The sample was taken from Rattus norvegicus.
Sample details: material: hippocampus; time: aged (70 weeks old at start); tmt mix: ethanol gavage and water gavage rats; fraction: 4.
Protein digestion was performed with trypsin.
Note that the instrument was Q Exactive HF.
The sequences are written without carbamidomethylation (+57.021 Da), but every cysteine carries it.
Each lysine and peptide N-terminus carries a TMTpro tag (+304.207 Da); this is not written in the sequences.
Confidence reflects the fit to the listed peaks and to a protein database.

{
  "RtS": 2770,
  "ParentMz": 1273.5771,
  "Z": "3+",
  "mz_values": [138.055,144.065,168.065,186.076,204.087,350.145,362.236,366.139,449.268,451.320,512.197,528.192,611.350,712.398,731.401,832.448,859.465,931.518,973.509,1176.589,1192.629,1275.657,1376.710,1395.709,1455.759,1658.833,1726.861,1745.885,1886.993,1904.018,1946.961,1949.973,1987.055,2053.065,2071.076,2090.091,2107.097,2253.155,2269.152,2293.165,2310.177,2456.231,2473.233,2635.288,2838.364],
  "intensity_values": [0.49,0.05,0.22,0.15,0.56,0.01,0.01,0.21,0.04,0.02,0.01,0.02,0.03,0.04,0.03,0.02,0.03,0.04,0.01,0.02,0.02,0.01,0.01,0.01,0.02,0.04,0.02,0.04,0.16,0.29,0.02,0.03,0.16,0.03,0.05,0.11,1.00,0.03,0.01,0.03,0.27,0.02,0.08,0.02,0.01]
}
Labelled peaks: 138.055 is HexNAc fragment oxonium | 144.065 is HexNAc fragment oxonium | 168.065 is HexNAc-2H2O oxonium | 186.076 is HexNAc-H2O oxonium | 204.087 is HexNAc oxonium | 362.236 is b1 | 366.139 is HexHexNAc oxonium | 449.268 is b2 | 451.320 is y1 | 512.197 is HexHexNAcFuc oxonium | 528.192 is Hex2HexNAc oxonium | 611.350 is y2 | 712.398 is y3 | 731.401 is b5 | 832.448 is b6 | 859.465 is y4 | 931.518 is b7 | 973.509 is y5 | 1192.629 is b9 | 1275.657 is b10-H2O | 1455.759 is y10 | 1904.018 is Y0 | 2107.097 is Y1 | 2253.155 is Y1+Fuc | 2310.177 is Y2 | 2456.231 is Y2+Fuc
Candidate sequences:
#1 GSPGQTVNFTCK with an N-glycan of about 1915 Da, composition not settled [0.90]
Measured neutral mass: 3817.709 Da